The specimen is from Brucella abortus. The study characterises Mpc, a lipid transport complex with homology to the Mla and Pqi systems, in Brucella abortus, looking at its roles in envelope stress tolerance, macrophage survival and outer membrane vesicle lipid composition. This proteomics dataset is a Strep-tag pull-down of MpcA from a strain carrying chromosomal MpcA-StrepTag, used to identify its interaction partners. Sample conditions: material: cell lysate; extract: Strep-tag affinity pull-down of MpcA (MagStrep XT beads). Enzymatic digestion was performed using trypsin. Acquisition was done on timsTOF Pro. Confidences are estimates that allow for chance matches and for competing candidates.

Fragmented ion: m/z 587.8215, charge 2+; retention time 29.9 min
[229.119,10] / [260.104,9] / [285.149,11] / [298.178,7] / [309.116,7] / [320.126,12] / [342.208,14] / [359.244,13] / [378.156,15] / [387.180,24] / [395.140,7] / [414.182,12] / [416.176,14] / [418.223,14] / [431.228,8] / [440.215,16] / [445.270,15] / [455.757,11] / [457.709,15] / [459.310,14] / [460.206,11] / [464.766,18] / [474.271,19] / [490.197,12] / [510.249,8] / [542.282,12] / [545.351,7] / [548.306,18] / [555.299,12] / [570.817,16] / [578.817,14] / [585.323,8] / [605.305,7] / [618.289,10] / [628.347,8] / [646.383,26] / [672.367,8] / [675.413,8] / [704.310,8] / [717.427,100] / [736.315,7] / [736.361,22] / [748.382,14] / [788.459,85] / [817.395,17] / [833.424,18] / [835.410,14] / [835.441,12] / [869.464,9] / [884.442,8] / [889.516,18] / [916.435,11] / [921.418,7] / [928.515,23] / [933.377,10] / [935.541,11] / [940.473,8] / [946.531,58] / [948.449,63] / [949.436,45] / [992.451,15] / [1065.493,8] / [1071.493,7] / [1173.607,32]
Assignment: DIGTAATSVALR
Conf.: probable
PTMs: none
Theoretical neutral mass: 1173.6354 Da
Precursor error: -5.9 ppm
Intensity explained: 39%
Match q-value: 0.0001
Neutral mass: 1173.628 Da
Residues whose order the peaks leave open: D1-I2, S8-V9, A10-R12
Peak labels: 229.119 (b2), 342.208 (y3-NH3), 359.244 (y3), 387.180 (b4), 440.215 (b5-H2O), 464.766 (y10-H2O++), 545.351 (y5), 578.817 (prec-H2O++), 646.383 (y6), 717.427 (y7), 788.459 (y8), 889.516 (y9), 928.515 (y10-H2O), 946.531 (y10)